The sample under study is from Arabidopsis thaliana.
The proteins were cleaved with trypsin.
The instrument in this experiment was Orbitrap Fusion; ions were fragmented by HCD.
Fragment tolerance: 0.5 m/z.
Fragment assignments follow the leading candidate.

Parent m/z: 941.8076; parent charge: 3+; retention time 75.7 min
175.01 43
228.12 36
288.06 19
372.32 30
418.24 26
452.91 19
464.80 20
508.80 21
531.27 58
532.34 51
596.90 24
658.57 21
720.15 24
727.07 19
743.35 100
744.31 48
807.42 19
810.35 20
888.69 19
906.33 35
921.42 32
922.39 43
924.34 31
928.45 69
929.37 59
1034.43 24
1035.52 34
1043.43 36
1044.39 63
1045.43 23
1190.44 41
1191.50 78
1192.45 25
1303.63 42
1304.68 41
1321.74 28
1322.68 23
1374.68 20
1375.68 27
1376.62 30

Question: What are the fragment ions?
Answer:
y1	175.01
y3	418.24
y4	531.27
y6	743.35
y6²⁺	372.32
y8	928.45
y8²⁺	464.80
y9	1043.43
y10	1190.44
y11	1303.63
y12	1374.68
y19²⁺	1044.39
b2	228.12
b8	807.42
b9	921.42
b10	1034.43
b12²⁺	596.90
b13	1321.74
b10-H2O²⁺	508.80
y6 M+1	744.31
y11 M+1	1304.68
b13 M+1	1322.68

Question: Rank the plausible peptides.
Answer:
1. LNIGHSNANITGEQALFDGQPDLKDR (almost certain)

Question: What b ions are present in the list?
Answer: b2, b8, b9, b10, b12 and b13.

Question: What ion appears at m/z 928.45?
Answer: At m/z 928.45: y8, corresponding to the last 8 residues (GQPDLKDR), charge 1+.